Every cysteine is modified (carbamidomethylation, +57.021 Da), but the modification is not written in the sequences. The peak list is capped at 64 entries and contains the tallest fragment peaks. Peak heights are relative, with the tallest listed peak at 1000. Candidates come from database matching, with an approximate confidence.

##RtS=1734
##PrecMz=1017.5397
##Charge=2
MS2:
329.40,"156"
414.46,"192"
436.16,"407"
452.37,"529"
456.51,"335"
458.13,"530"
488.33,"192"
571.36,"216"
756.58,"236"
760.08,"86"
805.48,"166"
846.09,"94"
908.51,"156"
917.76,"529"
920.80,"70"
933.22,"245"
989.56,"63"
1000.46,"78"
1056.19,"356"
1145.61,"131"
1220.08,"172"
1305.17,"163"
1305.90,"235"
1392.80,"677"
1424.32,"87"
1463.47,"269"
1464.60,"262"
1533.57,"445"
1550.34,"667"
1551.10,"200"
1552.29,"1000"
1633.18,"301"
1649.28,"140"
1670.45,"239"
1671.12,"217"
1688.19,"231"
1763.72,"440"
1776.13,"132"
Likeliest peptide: GITLVSASSNDSELKGQLSK (0.90)
Formula: C85H148N24O33
Precursor mass error: +0.4 ppm
Matched intensity: 20%
Backbone bonds with an ion: 5 of 19
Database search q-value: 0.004
Protein: Large ribosomal subunit protein uL18 (rplR, A0A1F2PM62)
Neutral mass: 2033.065 Da
Interpreted peaks: y3-H2O = 329.40, a5 = 456.51, b6 = 571.36, y7-NH3 = 756.58, y9 = 989.56, y12 = 1305.90, y13 = 1392.80, b17 = 1688.19

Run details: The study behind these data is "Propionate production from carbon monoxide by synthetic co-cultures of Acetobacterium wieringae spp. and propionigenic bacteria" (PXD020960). Species listed for the study: Acetobacterium wieringae and Anaerotignum neopropionicum DSM 3847. Cell pellets lysed in SDS buffer with sonication; 60 µg protein run shortly on SDS-PAGE, lane cut into four slices, reduced, alkylated, in-gel trypsin digested, C18 cleanup; nanoLC C18 reversed phase, LTQ-Orbitrap XL positive mode, data-dependent CID MS/MS, label-free quantitation. Sample conditions: strain: Acetobacterium wieringae strain JM + Anaerotignum neopropionicum DSM 3847; material: cell pellet; treatment: carbon monoxide with 20 mM acetate; medium: basal medium with 1 mM formate, 0.1 g/L yeast extract, 20 mM acetate, CO/N2/CO2 (50:30:20) headspace; time: day 15; extract: SDS lysate, in-gel trypsin digest; fraction: gel slice 4. The proteins had been digested by trypsin. The method of fragmentation was CID. Fragment m/z values are accurate only to about 0.5.